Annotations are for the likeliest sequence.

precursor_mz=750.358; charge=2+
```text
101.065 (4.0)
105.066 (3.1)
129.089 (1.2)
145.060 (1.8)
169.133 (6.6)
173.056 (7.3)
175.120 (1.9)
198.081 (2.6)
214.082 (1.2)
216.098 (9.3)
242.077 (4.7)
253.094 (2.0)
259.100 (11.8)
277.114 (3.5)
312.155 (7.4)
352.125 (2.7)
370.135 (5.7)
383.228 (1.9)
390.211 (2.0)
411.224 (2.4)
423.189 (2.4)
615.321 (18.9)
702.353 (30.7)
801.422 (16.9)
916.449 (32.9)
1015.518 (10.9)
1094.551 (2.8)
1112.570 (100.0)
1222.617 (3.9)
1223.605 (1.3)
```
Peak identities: 145.060 = a2, 173.056 = b2, 175.120 = y1, 216.098 = int. SQ, 242.077 = b3-18, 312.155 = int. PVD, 370.135 = b4-18, 390.211 = y3, 411.224 = int. PVDV, 615.321 = y5, 702.353 = y6, 801.422 = y7, 916.449 = y8, 1015.518 = y9, 1094.551 = y10-18, 1112.570 = y10, 1222.617 = y11-18, 1223.605 = y11-17
Sequence: GDSQPVDVSPQSQR (near certain, 99%)
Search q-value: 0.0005
Precursor neutral mass: 1498.701 Da
Termini: one end was not made by the enzyme
Residues the ladder does not order: G1-D2, S3-Q4, P10-Q11, S12-Q13

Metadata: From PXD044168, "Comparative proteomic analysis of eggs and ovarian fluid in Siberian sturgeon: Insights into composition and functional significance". Taxon: Acipenser baerii. The digestion used trypsin. Spectra from Orbitrap Exploris 480.